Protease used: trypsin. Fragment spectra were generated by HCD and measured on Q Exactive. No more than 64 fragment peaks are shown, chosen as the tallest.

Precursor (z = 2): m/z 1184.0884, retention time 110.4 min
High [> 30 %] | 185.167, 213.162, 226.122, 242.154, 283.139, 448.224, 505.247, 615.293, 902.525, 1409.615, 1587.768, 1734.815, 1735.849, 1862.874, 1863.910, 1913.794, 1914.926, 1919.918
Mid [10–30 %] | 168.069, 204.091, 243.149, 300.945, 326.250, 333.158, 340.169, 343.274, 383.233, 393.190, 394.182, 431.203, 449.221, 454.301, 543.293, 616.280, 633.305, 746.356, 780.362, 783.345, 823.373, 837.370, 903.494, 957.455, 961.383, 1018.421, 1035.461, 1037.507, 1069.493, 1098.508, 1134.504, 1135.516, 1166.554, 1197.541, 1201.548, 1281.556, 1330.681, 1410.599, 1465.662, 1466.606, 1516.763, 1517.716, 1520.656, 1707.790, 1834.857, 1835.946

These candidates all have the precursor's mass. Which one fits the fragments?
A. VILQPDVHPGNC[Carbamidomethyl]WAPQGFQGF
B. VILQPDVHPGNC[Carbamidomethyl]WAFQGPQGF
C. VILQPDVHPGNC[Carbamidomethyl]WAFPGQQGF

Answer: B
Series b and y, matched ions: 8 for A, 14 for B and 10 for C.

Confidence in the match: confident
Peak labels:
448.22: y4
505.25: y5
633.31: y6
780.36: y7
1037.51: y9
1197.54: y10
1465.66: y13
213.16: b2
326.25: b3
454.30: b4
902.53: b8
1330.68: b12
1516.76: b13
1587.77: b14
1734.82: b15
1862.87: b16
1919.92: b17
333.16: y3-H2O
431.20: y4-NH3
616.28: y6-NH3
1069.49: y19-NH3^2
185.17: a2
226.12: QP internal
242.15: LQ internal
449.22: PDVH internal